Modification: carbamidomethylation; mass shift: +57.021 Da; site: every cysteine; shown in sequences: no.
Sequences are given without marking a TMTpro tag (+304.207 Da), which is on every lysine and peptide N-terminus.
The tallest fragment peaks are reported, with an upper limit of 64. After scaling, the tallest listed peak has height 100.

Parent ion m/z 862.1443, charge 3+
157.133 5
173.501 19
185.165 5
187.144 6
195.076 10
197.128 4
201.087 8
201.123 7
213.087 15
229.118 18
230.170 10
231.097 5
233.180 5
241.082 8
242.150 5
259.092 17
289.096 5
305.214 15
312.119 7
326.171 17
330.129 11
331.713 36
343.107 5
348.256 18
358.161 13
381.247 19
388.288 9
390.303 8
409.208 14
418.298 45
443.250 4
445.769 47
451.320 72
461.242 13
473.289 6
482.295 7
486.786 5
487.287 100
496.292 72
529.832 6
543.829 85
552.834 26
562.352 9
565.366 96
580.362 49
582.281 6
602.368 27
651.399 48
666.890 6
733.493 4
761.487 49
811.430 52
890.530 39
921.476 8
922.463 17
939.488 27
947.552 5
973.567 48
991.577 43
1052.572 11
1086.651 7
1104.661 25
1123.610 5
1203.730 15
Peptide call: IFPVETLVEEAIQCAEK [firm]
Modifications: only the fixed ones
Chemical formula: C104[13C]14H192N22[15N]4O35S
Calculated monoisotopic mass: 2583.4115 Da
Mass error: -0.2 ppm
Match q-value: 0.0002
Source protein: Enoyl-CoA hydratase, mitochondrial (Echs1, P14604)
Explained peaks: 451.320 (y(1)) | 580.362 (y(2)) | 651.399 (y(3)) | 811.430 (y(4)) | 939.488 (y(5)) | 1052.572 (y(6)) | 1123.610 (y(7)) | 418.298 (b(1)) | 565.366 (b(2)) | 761.487 (b(4)) | 890.530 (b(5)) | 991.577 (b(6)) | 1104.661 (b(7)) | 1203.730 (b(8)) | 562.352 (y(2)-H2O) | 921.476 (y(5)-H2O) | 922.463 (y(5)-NH3) | 461.242 (y(5)-H2O²⁺) | 973.567 (b(6)-H2O) | 1086.651 (b(7)-H2O) | 390.303 (a(1)) | 733.493 (a(4)) | 197.128 (internal-PV) | 201.087 (internal-EA) | 201.123 (internal-VE-CO) | 213.087 (internal-ET-H2O) | 229.118 (internal-VE) | 231.097 (internal-ET) | 241.082 (internal-EE-H2O) | 242.150 (internal-IQ) | 259.092 (internal-EE) | 289.096 (internal-QC) | 312.119 (internal-EEA-H2O) | 326.171 (internal-PVE) | 330.129 (internal-EEA) | 358.161 (internal-VEE) | 443.250 (internal-VETL) | 305.214 (intact tag)

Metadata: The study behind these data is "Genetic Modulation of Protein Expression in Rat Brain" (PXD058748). Derived from Rattus norvegicus. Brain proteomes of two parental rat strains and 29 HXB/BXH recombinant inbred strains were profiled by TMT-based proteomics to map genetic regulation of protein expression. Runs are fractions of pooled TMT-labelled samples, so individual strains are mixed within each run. Digestion: trypsin. These are HCD spectra acquired on Orbitrap Fusion.